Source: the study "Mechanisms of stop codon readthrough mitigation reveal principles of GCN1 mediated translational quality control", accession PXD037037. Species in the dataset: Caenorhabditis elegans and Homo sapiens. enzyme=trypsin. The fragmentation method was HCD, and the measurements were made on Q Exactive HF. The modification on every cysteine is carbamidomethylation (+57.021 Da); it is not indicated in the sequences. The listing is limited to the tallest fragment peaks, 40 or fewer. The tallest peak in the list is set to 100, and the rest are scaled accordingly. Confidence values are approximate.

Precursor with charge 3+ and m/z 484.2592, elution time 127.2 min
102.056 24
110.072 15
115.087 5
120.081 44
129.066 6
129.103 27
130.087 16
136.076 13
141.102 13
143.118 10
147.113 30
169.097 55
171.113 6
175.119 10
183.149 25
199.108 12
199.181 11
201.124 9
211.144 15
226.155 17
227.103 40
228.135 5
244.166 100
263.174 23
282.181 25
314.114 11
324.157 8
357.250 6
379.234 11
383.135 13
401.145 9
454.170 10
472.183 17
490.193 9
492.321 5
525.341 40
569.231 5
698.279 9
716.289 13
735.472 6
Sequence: EW[Oxidation]SAPEPLPAIPK
Posterior probability: 75%
What each peak is: 147.113 y1; 244.166 y2; 357.250 y3; 525.341 y5; 263.174 y5++; 735.472 y7; 490.193 b4; 716.289 b6; 129.103 y1-H2O; 130.087 y1-NH3; 226.155 y2-H2O; 314.114 b2-H2O; 401.145 b3-H2O; 472.183 b4-H2O; 569.231 b5-H2O; 698.279 b6-H2O; 102.056 a1; 141.102 internal AP-CO; 169.097 internal AP; 183.149 internal PL-CO; 199.108 internal PE-CO; 211.144 internal PL; 227.103 internal PE; 282.181 internal LPA; 324.157 internal PEP; 379.234 internal PLPA; 492.321 internal PLPAI